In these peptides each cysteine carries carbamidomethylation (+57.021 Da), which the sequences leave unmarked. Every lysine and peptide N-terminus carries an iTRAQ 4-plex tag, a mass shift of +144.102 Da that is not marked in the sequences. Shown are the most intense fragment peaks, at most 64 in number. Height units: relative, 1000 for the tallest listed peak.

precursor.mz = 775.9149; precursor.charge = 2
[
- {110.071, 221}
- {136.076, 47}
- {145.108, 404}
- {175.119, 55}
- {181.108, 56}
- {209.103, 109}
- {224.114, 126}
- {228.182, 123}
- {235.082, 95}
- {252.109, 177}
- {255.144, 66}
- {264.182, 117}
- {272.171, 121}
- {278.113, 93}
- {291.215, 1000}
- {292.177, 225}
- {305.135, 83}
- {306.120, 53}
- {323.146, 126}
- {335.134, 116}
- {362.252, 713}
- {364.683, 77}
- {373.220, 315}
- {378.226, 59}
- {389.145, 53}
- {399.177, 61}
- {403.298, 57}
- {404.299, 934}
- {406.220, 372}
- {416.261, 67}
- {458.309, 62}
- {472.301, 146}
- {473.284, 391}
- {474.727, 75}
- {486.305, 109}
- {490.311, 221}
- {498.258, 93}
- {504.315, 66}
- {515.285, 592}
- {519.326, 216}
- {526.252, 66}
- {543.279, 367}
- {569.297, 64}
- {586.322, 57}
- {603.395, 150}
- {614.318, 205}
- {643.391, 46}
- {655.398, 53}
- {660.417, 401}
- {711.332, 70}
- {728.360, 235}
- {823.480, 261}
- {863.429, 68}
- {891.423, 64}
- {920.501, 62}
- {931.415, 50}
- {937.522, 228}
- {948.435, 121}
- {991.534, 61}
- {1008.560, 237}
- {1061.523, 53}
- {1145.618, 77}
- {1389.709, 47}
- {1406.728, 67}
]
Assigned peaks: [(291.215, "y1+ +K"), (362.252, "y2+ +A"), (490.311, "y3+ +Q"), (603.395, "y4+ +L"), (660.417, "y5+ +G"), (823.480, "y6+ +Y"), (937.522, "y7+ +N"), (1008.560, "y8+ +A"), (1145.618, "y9+ +H"), (292.177, "b1+ +F"), (406.220, "b2+ +N"), (543.279, "b3+ +H"), (614.318, "b4+ +A"), (728.360, "b5+ +N"), (364.683, "b5++"), (891.423, "b6+ +Y"), (474.727, "b7++ +G"), (1061.523, "b8+ +L"), (472.301, "y3-H2O+"), (473.284, "y3-NH3+"), (643.391, "y5-NH3+"), (920.501, "y7-NH3+"), (991.534, "y8-NH3+"), (526.252, "b3-NH3+"), (711.332, "b5-NH3+"), (931.415, "b7-NH3+"), (264.182, "a1+"), (378.226, "a2+"), (515.285, "a3+"), (586.322, "a4+"), (863.429, "a6+"), (181.108, "internal HA-CO"), (209.103, "internal HA"), (224.114, "internal NH-CO"), (252.109, "internal NH"), (278.113, "internal NY"), (323.146, "internal NHA"), (335.134, "internal NYG"), (110.071, "imm. H"), (136.076, "imm. Y"), (145.108, "intact tag")]
Possible sequences:
  FNHANYGLQAK	secure
Modified residues: only the fixed ones
Chemical formula: C65[13C]6H107N19[15N]2O18
Calculated monoisotopic mass: 1549.8245 Da
Precursor error: -6.0 ppm
Share of listed intensity explained: 73%
Bond coverage: 10 of 10
Protein's organism: Mus musculus
Order not fixed by the main ion series: none

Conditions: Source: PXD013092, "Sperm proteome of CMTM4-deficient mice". Sampled organism(s): Mus musculus. Sample conditions: material: sperm; itraq mix: Cmtm4 knockout and wild type. enzyme=trypsin. Spectra were acquired on Q Exactive.